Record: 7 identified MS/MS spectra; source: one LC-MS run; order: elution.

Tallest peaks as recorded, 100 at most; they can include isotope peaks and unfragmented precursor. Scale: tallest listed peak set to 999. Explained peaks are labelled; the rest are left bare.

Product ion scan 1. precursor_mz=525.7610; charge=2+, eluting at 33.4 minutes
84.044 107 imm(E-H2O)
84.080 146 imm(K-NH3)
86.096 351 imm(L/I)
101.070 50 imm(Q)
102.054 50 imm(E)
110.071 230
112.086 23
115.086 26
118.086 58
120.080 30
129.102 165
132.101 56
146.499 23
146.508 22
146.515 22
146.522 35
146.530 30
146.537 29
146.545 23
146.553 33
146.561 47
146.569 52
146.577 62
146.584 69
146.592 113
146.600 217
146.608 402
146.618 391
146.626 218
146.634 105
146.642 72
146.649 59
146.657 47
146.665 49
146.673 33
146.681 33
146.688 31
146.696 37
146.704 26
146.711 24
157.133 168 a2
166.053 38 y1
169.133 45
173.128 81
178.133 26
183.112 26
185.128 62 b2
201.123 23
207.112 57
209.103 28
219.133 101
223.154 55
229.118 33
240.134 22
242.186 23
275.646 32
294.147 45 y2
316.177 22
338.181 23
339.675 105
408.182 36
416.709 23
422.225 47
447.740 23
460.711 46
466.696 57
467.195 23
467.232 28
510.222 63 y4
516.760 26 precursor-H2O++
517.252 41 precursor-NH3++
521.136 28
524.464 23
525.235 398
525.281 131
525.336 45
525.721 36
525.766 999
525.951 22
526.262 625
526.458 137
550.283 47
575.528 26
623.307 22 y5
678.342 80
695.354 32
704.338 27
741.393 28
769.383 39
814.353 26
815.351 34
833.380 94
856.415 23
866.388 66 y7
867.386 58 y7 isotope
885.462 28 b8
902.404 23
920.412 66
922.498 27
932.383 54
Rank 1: ALDQLSEKM[+15.9949]
Est. probability: 95%

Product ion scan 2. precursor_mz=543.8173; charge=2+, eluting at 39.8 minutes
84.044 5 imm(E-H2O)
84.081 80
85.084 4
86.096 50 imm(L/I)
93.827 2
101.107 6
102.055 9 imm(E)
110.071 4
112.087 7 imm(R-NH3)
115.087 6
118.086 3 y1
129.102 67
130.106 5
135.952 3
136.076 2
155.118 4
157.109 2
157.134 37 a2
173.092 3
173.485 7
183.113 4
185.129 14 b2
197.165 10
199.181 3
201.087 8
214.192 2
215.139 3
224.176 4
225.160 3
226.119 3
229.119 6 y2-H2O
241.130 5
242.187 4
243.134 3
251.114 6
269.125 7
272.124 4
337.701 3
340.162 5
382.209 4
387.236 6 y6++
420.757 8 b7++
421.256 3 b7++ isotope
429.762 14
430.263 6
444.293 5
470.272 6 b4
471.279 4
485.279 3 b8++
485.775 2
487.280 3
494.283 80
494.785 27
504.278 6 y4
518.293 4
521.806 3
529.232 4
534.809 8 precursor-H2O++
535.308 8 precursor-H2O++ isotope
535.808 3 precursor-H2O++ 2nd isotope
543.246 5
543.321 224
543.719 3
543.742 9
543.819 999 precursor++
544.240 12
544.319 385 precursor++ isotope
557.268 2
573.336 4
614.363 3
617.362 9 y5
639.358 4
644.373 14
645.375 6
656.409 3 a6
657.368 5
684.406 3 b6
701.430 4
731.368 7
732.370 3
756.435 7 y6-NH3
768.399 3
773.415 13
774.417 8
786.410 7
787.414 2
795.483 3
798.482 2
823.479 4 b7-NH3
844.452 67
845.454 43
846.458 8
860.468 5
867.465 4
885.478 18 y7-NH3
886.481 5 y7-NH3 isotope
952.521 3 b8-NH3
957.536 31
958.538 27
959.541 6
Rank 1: ALERLTREV
Est. probability: 99%

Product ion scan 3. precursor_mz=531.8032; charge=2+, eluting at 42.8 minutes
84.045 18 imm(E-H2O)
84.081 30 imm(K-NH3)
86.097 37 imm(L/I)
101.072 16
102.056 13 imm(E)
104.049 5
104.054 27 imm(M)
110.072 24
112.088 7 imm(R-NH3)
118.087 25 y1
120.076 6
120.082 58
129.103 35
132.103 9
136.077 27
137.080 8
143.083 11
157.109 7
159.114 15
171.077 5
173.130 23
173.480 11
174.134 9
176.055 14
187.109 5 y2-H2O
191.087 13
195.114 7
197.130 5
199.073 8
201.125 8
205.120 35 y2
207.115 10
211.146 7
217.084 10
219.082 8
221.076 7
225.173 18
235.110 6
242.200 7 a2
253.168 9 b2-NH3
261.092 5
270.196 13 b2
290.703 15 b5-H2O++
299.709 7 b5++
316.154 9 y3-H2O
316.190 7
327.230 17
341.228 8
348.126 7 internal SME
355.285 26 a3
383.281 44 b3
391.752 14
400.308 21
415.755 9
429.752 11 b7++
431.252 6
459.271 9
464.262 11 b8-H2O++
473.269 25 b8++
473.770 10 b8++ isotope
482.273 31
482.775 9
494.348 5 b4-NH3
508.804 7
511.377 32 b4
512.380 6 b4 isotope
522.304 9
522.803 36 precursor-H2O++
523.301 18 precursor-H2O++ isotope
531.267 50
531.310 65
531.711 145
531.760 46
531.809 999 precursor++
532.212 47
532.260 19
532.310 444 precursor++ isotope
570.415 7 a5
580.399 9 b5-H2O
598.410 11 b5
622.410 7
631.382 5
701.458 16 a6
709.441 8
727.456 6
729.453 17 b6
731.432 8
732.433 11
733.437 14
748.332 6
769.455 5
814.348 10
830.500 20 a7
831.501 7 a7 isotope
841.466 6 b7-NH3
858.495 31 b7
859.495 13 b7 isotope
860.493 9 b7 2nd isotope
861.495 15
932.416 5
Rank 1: RLIKSMESV
Est. probability: 99%

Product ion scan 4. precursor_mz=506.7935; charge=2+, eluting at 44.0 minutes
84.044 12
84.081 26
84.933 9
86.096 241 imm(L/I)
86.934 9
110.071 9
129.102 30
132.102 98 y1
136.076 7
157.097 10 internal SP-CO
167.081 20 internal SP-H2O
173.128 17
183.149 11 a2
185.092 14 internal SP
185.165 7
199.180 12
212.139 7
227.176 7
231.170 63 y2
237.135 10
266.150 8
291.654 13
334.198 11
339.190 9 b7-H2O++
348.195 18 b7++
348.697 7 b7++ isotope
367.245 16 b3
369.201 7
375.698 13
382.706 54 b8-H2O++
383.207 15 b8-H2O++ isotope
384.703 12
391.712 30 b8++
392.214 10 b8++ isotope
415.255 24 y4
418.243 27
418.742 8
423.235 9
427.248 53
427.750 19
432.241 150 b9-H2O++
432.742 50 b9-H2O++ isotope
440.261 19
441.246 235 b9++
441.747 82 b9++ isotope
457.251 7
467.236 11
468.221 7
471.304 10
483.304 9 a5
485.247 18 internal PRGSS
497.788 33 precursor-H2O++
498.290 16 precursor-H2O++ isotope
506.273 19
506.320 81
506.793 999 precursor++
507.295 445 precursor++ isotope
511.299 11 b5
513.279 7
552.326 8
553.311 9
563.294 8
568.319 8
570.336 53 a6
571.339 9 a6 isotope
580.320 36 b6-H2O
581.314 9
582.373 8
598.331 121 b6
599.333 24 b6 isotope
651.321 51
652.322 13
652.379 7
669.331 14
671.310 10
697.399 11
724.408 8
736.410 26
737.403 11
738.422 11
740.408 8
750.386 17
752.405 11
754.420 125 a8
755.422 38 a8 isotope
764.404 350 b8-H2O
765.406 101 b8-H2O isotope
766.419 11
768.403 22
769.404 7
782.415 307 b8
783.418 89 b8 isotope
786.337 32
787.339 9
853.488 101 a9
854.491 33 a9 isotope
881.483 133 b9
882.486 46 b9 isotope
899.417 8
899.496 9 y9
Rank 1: LPRGSSPSVL
Est. probability: 99%

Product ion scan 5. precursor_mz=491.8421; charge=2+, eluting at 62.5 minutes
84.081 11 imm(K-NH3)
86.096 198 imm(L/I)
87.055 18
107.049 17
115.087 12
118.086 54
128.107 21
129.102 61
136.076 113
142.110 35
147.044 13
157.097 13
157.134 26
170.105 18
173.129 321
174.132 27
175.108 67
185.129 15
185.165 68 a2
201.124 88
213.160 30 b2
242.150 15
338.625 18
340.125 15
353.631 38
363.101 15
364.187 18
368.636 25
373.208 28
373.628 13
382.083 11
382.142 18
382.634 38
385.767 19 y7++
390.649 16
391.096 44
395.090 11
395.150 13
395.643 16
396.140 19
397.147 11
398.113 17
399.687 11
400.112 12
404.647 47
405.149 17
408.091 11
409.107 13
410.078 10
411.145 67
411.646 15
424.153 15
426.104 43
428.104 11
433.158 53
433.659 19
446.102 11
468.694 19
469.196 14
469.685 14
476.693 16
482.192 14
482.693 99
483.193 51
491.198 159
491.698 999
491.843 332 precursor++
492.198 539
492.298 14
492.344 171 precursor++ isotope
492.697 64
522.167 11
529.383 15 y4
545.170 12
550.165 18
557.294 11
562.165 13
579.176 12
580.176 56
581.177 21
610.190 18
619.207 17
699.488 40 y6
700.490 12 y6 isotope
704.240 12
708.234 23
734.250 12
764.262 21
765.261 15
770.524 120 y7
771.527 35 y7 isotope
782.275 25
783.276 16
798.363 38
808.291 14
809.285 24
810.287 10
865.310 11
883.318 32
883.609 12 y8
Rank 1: VLAGLIRKL
Est. probability: 90%

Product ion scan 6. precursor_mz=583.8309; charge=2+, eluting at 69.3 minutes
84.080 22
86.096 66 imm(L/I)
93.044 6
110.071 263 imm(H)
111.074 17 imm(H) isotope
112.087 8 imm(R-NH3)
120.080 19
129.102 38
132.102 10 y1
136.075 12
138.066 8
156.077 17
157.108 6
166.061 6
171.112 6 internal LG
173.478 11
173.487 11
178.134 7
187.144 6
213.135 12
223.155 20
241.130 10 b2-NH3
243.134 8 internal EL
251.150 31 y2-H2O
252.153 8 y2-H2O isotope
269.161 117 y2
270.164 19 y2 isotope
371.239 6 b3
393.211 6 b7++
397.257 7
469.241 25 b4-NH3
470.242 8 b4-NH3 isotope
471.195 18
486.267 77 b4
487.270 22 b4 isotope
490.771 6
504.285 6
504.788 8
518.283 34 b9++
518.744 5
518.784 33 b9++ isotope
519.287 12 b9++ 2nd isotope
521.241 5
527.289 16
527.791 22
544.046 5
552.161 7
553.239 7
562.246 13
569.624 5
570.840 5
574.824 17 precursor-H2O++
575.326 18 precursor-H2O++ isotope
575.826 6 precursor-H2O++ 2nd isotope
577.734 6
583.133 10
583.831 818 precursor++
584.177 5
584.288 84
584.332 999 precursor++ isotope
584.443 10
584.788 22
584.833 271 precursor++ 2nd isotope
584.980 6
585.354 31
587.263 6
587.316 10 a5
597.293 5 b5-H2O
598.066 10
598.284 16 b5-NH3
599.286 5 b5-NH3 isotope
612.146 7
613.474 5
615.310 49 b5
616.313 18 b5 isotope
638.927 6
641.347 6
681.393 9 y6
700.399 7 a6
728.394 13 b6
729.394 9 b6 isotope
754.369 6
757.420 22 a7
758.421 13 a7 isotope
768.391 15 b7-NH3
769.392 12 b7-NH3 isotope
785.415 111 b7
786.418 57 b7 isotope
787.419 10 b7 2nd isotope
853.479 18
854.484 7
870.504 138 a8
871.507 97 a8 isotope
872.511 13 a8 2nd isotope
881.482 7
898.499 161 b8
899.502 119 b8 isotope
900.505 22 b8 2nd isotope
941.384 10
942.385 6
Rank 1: RTLDELGIHL
Est. probability: 99%

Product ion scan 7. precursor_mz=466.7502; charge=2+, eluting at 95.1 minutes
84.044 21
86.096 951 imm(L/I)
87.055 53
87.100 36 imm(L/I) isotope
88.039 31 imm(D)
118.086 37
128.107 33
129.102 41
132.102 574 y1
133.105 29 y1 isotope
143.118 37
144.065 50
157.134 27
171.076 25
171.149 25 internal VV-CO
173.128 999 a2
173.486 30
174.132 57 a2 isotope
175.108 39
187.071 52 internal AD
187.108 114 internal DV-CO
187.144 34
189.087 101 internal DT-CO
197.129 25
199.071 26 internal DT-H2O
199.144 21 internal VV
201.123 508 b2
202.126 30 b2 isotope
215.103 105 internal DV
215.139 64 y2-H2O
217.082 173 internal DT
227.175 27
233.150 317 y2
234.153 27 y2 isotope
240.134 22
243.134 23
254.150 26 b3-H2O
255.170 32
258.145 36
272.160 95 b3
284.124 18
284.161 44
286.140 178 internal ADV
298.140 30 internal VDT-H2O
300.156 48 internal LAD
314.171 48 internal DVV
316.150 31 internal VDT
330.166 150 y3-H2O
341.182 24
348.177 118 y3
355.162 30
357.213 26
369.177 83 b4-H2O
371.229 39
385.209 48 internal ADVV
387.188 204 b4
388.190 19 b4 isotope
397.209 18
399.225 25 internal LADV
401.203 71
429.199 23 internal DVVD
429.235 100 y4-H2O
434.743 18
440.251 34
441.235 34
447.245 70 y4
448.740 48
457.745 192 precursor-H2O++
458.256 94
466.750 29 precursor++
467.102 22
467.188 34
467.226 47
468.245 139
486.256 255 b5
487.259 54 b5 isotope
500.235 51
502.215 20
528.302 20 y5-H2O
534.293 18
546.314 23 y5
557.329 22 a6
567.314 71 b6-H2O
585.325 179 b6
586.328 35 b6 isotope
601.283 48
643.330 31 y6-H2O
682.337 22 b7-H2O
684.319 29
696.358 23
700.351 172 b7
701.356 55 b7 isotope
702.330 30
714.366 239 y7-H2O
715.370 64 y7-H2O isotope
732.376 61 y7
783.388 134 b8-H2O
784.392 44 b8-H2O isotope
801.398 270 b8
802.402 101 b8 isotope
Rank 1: SLADVVDTL
Est. probability: 99%

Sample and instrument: Sample species: Homo sapiens. Conditions of this sample: run type: fraction series; strain: SK-N-MC expressing HLA-A*02:01; material: cells; health: Ewing sarcoma; treatment: interferon gamma; dose: 100 IU/mL; time: 24 h; extract: HLA class I peptides (bb7.2 immunoprecipitation); fraction: 6. Digestion: none; peptides measured without protease treatment. Instrument and fragmentation method: Orbitrap Fusion, HCD.